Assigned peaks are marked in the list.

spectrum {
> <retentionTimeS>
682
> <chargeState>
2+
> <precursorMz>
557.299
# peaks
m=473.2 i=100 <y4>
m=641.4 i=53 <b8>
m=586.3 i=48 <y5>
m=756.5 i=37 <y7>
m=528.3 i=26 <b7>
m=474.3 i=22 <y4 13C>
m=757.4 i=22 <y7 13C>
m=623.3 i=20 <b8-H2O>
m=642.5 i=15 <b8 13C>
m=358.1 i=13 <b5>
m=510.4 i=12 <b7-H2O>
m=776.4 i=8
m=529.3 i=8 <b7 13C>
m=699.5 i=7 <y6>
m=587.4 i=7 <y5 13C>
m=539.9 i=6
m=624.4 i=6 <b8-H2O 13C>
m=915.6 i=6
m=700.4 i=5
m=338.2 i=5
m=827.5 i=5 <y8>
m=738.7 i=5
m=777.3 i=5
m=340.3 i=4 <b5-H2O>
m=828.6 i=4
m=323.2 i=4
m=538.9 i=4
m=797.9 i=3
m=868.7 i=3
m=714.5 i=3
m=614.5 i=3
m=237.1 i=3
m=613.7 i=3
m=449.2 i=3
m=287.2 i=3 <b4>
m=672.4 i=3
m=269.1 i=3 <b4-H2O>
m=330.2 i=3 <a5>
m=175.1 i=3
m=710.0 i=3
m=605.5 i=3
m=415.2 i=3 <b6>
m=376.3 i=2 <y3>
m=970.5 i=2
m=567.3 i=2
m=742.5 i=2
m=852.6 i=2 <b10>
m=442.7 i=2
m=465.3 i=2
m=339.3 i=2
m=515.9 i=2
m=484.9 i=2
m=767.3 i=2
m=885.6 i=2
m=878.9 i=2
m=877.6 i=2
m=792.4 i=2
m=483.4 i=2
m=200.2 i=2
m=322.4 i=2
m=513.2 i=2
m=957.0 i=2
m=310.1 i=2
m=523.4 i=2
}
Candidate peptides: {"GAASAGLLPNDK": "very high"}
Chemical formula: C47H80N14O17
Matched intensity: 77%
Backbone bonds with an ion: 7 of 11
Measured neutral mass: 1112.583 Da

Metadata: Organism of origin: Rattus norvegicus. The sample: strain: CHO; material: cells; genotype: stable expression of RNG140-GFP; treatment: anti-GFP immunoprecipitation; extract: immunoprecipitate, in-gel trypsin digest. Protease used: trypsin. Spectra were acquired on LTQ Orbitrap Elite. Fragment tolerance: 0.5 m/z.